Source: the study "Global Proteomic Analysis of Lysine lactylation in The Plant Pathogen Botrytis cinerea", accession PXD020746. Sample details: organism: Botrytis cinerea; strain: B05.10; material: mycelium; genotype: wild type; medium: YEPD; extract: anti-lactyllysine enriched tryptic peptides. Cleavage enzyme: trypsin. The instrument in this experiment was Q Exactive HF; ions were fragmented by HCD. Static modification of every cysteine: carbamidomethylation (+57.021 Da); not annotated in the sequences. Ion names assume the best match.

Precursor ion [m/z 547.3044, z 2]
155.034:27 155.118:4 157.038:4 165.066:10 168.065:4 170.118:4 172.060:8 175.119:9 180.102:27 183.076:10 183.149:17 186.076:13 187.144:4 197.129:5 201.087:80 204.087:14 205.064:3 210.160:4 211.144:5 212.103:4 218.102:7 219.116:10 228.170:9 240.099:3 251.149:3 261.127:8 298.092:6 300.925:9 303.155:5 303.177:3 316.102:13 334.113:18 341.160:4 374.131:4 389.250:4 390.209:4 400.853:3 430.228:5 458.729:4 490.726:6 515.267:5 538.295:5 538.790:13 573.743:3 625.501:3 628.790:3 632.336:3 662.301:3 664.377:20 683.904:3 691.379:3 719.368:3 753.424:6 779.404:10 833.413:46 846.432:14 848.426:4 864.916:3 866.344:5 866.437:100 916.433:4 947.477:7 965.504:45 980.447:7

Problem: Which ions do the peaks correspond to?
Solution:
y(1)+ +R	175.119
y(2)+ +K[+86.0368]	389.250
y(4)+ +FQ	664.377
y(5)+ +D	779.404
y(5)++	390.209
y(6)+ +S	866.437
y(7)+ +V	965.504
b(2)+ +KV	228.170
b(4)+ +SD	430.228
y(6)-H2O+	848.426
b(2)-H2O+	210.160
b(2)-NH3+	211.144
parent-H2O++	538.295
parent-NH3++	538.790

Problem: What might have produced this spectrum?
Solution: KVSDFQK[+86.0368]R
Confidence: good

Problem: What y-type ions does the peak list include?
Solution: y1, y2, y4, y5, y6 and y7.